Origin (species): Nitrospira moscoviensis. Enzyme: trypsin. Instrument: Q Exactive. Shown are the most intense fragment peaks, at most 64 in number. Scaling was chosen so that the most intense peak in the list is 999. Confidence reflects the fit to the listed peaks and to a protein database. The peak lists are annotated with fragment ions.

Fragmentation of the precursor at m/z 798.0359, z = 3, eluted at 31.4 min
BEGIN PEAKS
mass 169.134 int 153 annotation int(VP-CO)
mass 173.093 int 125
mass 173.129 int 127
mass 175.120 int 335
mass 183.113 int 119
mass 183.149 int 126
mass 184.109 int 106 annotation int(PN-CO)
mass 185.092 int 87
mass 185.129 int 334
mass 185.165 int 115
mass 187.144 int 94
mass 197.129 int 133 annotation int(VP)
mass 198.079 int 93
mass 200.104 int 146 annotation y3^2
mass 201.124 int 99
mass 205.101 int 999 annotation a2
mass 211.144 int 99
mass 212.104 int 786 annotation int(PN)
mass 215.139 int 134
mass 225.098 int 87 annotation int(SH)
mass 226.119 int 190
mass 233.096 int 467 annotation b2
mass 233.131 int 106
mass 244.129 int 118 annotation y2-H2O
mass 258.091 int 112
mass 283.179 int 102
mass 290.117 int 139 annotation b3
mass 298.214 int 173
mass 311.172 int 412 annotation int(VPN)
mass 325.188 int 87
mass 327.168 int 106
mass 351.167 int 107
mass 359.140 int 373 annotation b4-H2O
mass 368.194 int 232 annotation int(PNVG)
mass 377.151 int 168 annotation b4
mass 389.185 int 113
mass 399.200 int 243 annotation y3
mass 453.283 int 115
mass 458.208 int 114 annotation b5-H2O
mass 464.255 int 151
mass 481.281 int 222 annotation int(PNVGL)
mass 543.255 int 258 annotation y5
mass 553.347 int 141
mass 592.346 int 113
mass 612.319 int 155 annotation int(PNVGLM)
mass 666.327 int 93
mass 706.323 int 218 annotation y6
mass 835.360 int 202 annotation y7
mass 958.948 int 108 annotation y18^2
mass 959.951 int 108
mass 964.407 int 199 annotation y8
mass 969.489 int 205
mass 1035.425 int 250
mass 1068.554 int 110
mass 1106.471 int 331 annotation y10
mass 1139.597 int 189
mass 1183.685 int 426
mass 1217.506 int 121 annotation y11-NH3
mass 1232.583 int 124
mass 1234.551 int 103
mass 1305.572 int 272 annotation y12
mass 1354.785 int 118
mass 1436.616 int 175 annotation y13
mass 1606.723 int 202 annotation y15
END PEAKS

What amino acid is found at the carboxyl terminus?
K, that is, lysine.

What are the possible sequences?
{"TMGSVPNVGLMAQAAEEYGSHDK": 0.99}

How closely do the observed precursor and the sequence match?
Since the calculated m/z is 798.0351, the error works out to +1.0 ppm.

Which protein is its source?
Isocitrate dehydrogenase [NADP] (idh, A0A0K2G8E9), residues 404 to 426.

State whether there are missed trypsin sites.
No.